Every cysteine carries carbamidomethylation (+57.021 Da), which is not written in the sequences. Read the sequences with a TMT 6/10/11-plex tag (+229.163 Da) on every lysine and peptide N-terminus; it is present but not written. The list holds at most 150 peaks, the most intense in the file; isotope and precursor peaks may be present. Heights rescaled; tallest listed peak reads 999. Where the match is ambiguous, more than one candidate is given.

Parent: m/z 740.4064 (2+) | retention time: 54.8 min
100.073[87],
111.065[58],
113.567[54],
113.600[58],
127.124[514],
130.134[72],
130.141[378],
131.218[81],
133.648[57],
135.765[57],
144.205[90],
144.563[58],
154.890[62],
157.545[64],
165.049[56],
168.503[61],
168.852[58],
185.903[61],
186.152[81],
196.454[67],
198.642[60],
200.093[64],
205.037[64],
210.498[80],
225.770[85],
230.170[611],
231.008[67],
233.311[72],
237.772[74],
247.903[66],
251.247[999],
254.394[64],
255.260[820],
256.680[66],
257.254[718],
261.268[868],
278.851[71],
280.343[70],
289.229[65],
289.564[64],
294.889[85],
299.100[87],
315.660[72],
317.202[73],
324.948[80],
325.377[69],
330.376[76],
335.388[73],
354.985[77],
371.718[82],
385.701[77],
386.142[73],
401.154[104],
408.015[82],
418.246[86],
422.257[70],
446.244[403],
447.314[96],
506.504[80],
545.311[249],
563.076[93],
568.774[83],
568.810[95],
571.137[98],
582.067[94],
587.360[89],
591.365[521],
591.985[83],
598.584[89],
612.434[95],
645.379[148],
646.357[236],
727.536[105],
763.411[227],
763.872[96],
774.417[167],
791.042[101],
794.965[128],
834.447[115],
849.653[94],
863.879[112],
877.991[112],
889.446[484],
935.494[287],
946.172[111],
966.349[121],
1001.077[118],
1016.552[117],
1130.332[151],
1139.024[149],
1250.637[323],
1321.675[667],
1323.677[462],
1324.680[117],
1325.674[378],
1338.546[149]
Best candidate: SEVTAGDGGTK - 99%
Mods: only the fixed ones; Molecular formula: C56[13C]8H108N14[15N]2O23; Error: +0.0 ppm; Intensity explained: 29%; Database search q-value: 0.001; Taxon: Mytilus galloprovincialis; Stretches of unproven order: G8-K11
Assigned peaks: reporter ion = 127.124, reporter ion = 130.134, reporter ion = 130.141, intact tag = 230.170, b1 = 317.202, a2 = 418.246, b2 = 446.244, b3 = 545.311, y4 = 591.365, b4 = 646.357, y6 = 763.411, b6 = 774.417, y7 = 834.447, b7 = 889.446, y8 = 935.494, y9-H2O = 1016.552

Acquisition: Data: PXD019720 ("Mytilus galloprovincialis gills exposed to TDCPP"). Material from Mytilus galloprovincialis was analysed. Recorded for this sample: run type: fraction series; material: gills; mixed conditions: control, solvent control (acetone) and TDCPP 10 µg/L at 7 and 28 days; extract: high pH reversed-phase peptide fraction; fraction: fraction 2. The proteins were cleaved with trypsin. Recorded on LTQ Orbitrap Elite.